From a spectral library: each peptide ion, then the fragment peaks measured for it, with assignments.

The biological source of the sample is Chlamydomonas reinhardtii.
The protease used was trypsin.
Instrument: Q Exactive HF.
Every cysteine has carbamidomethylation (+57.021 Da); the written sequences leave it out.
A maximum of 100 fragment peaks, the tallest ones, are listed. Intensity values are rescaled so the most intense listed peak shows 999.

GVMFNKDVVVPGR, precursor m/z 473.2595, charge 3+
103.0393:70 | 104.0533:14 (M immonium) | 110.0715:28 | 115.0871:17 | 120.0810:69 (F immonium) |
129.1023:171 (a2) | 130.0865:50 | 131.0706:17 | 133.0859:77 | 136.0759:43 |
165.1001:18 (y3^2) | 169.0621:17 | 171.1133:24 | 175.1188:148 (y1) | 187.1440:21 |
194.1910:20 | 201.1236:53 | 204.1355:24 | 210.0253:37 | 210.6338:42 |
214.1182:61 | 226.1178:33 | 228.1342:44 | 229.1192:26 | 246.1565:100 |
251.1226:33 | 255.1446:83 | 257.1246:16 | 260.1964:61 | 272.1718:81 |
293.2184:75 | 300.1183:42 | 312.1660:80 (y3-NH3) | 329.1930:429 (y3) | 373.2087:46 |
422.9276:72 | 428.2612:147 (y4) | 457.2408:149 (internal NKDV) | 468.7252:101 | 475.2603:34 |
524.5559:101 | 527.3324:189 (y5) | 529.3231:39 | 532.1434:28 | 626.3978:161 (y6) |
647.7115:136 | 653.3940:43 | 741.4237:283 (y7) | 835.3995:185 | 843.4944:212 |
887.5073:243 | 945.5605:999
Reliability: 98%

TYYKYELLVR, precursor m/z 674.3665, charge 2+
129.1023:48 | 133.0429:10 | 136.0757:37 (Y immonium) | 147.1129:16 | 174.0872:28 |
175.1188:46 (y1) | 201.1234:12 | 202.0822:48 | 229.1180:26 | 237.1231:171 (a2) |
238.0821:11 | 256.0920:20 | 260.1962:18 | 265.1182:67 (b2) | 276.0648:36 |
289.1611:11 | 292.1663:41 (internal YK) | 299.1378:15 | 303.5257:13 | 313.1144:12 |
329.1444:15 | 342.2019:13 | 347.1032:10 | 359.1026:16 | 371.1183:13 |
373.2817:28 | 377.1115:33 | 387.2685:17 (y3) | 388.1445:13 | 401.2159:25 |
402.2475:10 | 406.1979:15 (internal YEL) | 442.2280:28 | 444.2946:15 | 452.2624:17 (y7-NH3^2) |
458.7280:24 | 460.7827:20 (y7^2) | 488.3069:80 | 489.1756:21 | 493.2823:10 |
500.3565:73 (y4) | 515.3293:44 | 542.3179:26 (y8^2) | 545.2247:19 | 555.3150:21 |
559.2741:17 | 572.3491:97 | 584.8418:18 | 587.3759:29 | 588.2485:47 |
629.3940:189 (y5) | 644.2694:19 | 655.3694:17 | 684.3981:37 | 691.3360:29 |
701.4112:373 | 703.2650:27 | 719.3395:24 (b5) | 749.2602:15 | 775.4349:51 (y6-NH3) |
792.4611:999 (y6) | 801.4189:190 | 805.3553:50 | 820.3781:62 | 843.3450:31 |
850.4827:51 | 869.8769:58 | 916.4474:613 | 920.5608:607 (y7) | 960.5096:160 |
1029.5300:299 | 1075.5428:312 | 1083.6193:821 (y8) | 1128.5927:152 | 1134.5548:97 |
1146.5818:158 | 1281.5536:129 | 1348.7538:97
Reliability: 99%

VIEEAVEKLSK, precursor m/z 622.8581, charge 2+
129.1021:33 (y1-H2O) | 130.0862:11 (y1-NH3) | 136.0757:21 | 147.1126:18 (y1) | 175.1190:39 |
185.1647:130 (a2) | 197.1281:17 | 198.0868:20 | 213.0853:11 | 213.1596:56 (b2) |
215.1354:12 | 216.0991:15 | 226.1180:24 | 239.0948:19 | 240.1333:27 |
243.1340:20 (internal IE) | 254.1507:12 | 259.0913:12 (internal EE) | 308.1711:12 | 312.1169:15 (internal EEA-H2O) |
316.6721:14 | 329.1921:21 | 330.1299:29 (internal EEA) | 342.1993:21 (b3) | 344.1604:12 |
344.5837:14 | 347.2291:31 (y3) | 371.2335:15 | 383.1911:19 | 411.1866:25 |
419.9279:19 | 429.1993:39 (internal EEAV) | 467.2819:17 | 469.7578:26 | 475.3229:73 (y4) |
515.2816:22 | 558.2340:33 | 560.2764:29 | 574.3278:36 | 604.3622:77 (y5) |
630.3568:56 | 703.4457:47 (y6) | 715.3577:48 | 745.3774:72 | 752.4363:229 |
761.3884:56 | 774.4702:125 (y7) | 781.4023:84 | 783.3800:48 | 799.4193:59 |
802.4378:107 | 832.4191:73 | 868.4520:73 | 885.4811:214 | 887.4723:85 |
903.5063:315 (y8) | 919.4489:392 | 937.5062:77 | 981.4670:110 | 987.5347:76 |
1014.5219:112 | 1014.5456:68 (y9-H2O) | 1032.5521:999 (y9)
Reliability: 99%

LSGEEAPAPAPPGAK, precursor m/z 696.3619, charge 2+
129.1022:11 (y1-H2O) | 169.0971:18 (internal AP) | 173.1287:11 (a2) | 175.1191:12 | 187.0716:22 (internal GE) |
240.1325:22 (b3-H2O) | 259.0924:18 (internal EE) | 274.1030:26 (internal SGE) | 312.1194:16 (internal EEA-H2O) | 316.1136:24 (internal GEE) |
319.1876:14 (y7^2) | 323.1707:16 (internal APPG) | 330.1317:12 (internal EEA) | 337.1877:19 (internal APAP) | 341.1814:24 |
359.1938:14 | 372.2253:26 (y4) | 383.1913:15 | 385.1352:14 | 403.1446:25 (internal SGEE) |
429.1575:12 | 434.2371:24 (internal PAPAP) | 440.2251:13 | 451.2641:38 | 456.1730:24 |
469.2770:589 (y5) | 474.1813:43 | 516.2294:22 (b5) | 525.2275:13 | 541.2509:45 |
559.2673:18 | 569.2675:49 | 618.7981:18 | 637.3654:295 (y7) | 653.2531:15 |
659.3546:35 | 708.3998:67 (y8) | 805.4562:999 (y9) | 876.4876:252 (y10) | 1005.5236:51 (y11) |
1050.5648:76 | 1391.7133:200 (precursor)
Reliability: 99%

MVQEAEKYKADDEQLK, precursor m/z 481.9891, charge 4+
101.0712:29 (Q immonium) | 102.0553:48 (E immonium) | 104.0531:81 (M immonium) | 110.0716:79 | 115.0868:18 |
117.1024:18 | 120.0807:48 | 129.0658:25 | 129.1023:373 (y1-H2O) | 130.0862:75 (y1-NH3) |
133.0428:22 | 136.0754:64 (Y immonium) | 147.1126:118 (y1) | 158.1011:88 | 159.0766:23 (internal AD-CO) |
175.1192:113 | 183.1124:66 | 187.0713:56 (internal AD) | 195.0754:39 | 197.1282:53 |
201.1230:43 | 203.1213:175 (a2) | 211.1083:38 | 215.1383:22 | 228.1343:73 (internal VQ) |
230.1128:48 | 237.1230:89 | 240.0981:54 | 240.1339:86 | 241.0793:29 |
244.1270:33 | 248.9559:12 | 253.1656:19 | 261.1515:32 | 272.1707:35 |
292.1668:39 (internal KY) | 300.1569:56 | 303.2084:36 | 313.2592:50 | 363.6485:57 |
375.2288:58 | 417.2429:246 | 420.9109:124 | 428.2616:138 | 463.2302:32 |
469.2742:17 | 498.2405:110 | 506.0952:92 | 507.2947:89 | 511.3231:54 |
515.2795:106 | 517.2933:106 (y4) | 519.3854:59 | 523.7729:143 | 524.2733:243 |
537.2892:124 | 555.2702:252 (y9^2) | 585.3258:408 | 591.2870:156 | 619.3289:179 (y10^2) |
625.3585:242 | 628.3282:153 | 638.3179:190 (b11-H2O^2) | 654.3104:192 | 658.3813:367 |
665.3765:204 | 676.3392:77 | 747.3578:307 (y6) | 774.8797:187 (y13-H2O^2) | 787.3757:212 |
818.3868:849 (y7) | 892.4801:376 | 945.5212:176 | 946.4879:635 (y8) | 989.5168:260 |
1046.5367:339 | 1109.5247:369 | 1437.7305:683 (y12) | 1566.7548:707 (y13) | 1676.8047:999 (y14-H2O)
Reliability: 99%

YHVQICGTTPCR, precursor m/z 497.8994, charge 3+
120.0811:18 | 129.1024:69 | 130.0865:21 | 133.0432:78 (C(cam) immonium) | 136.0758:45 (Y immonium) |
147.1131:23 | 159.0767:13 (internal GT) | 166.0617:22 | 175.1194:101 (y1) | 197.1285:19 |
201.0875:12 | 201.1231:24 | 203.1038:10 (internal TT) | 214.1185:22 | 215.1391:10 |
216.6046:51 (y3^2) | 219.1360:34 | 228.1345:45 (internal VQ) | 234.1458:10 | 237.1339:25 (internal HV) |
240.1344:15 | 242.1150:16 | 250.6340:17 | 264.6329:13 (b4^2) | 267.1314:14 (y4^2) |
272.1721:19 | 273.1342:39 (a2) | 275.1166:18 | 284.1024:68 | 299.6424:18 |
301.1296:411 (b2) | 315.1773:16 | 318.1215:20 (y2-NH3) | 322.1976:19 | 335.1496:52 (y2) |
341.1880:15 | 347.1821:29 | 357.1246:11 | 365.1923:50 (internal HVQ) | 369.1901:13 |
372.1703:20 | 391.1986:15 | 393.1864:106 | 400.1976:316 (b3) | 413.2204:11 |
415.1759:191 (y3-NH3) | 417.2252:58 | 421.1841:18 (b7-NH3^2) | 432.2022:695 (y3) | 432.2669:13 |
447.2662:33 | 469.2764:42 | 478.2782:40 (internal HVQI) | 489.2267:59 | 528.2567:708 (b4) |
533.2507:283 (y4) | 598.2802:52 | 610.3571:30 | 613.3423:156 (a5) | 629.2810:72 |
634.2958:208 (y5) | 641.3401:297 (b5) | 647.2999:108 | 655.2975:101 | 673.3073:326 (y6-H2O) |
676.3417:16 | 691.3189:999 (y6) | 739.3920:44 | 744.3840:47 | 760.4549:11 |
793.3690:16 | 815.3325:98 | 833.3321:311 (y7-H2O) | 851.3516:261 (y7) | 922.4836:40 |
941.4318:71 (b8-H2O) | 946.4065:89 | 993.5268:343
Reliability: 99%